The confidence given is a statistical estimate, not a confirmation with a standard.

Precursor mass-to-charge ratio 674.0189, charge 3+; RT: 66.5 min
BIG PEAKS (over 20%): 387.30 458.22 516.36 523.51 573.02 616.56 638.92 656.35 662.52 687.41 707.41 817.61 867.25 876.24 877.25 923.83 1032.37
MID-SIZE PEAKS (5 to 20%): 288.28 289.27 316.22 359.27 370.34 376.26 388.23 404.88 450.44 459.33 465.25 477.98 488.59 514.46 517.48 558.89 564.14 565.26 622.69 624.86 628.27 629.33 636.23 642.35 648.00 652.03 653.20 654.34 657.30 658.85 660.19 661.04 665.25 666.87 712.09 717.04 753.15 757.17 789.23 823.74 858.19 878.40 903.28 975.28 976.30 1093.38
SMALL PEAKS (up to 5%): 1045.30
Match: [TMT6plex]-EVPTTC[Carbamidomethyl]QVSC[Carbamidomethyl]LEVLR (confident, 99%)
Chemical formula: C82[13C]4H147N22[15N]O28S2 | Precursor mass error: +0.8 ppm | Bonds covered: 11 of 14 | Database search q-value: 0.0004 | Protein match: Chaperone Ric-8B (Ric8b, Q80XE1) | Organism: Mus musculus | Observed mass: 2019.035 Da
Marked peaks:
y2: 288.28
y3: 387.30
y4: 516.36
y5: 629.33
y6: 789.23
y7: 876.24
y8++: 488.59
b1: 359.27
b2: 458.22
b4: 656.35
b7: 1045.30
b7++: 523.51
b8++: 573.02
b9++: 616.56
b11++: 753.15
b12++: 817.61
b13++: 867.25
b14++: 923.83
b7-H2O++: 514.46
b10-H2O++: 687.41
y3 iso1: 388.23
b2 iso1: 459.33
y4 iso1: 517.48
b4 iso1: 657.30
y7 iso1: 877.25

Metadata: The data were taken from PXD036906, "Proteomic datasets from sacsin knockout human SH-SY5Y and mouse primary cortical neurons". Sample origin: Mus musculus. Protein cleavage by trypsin. Fragmentation was done with CID. Low-resolution MS/MS; allow 0.5 m/z on fragment masses.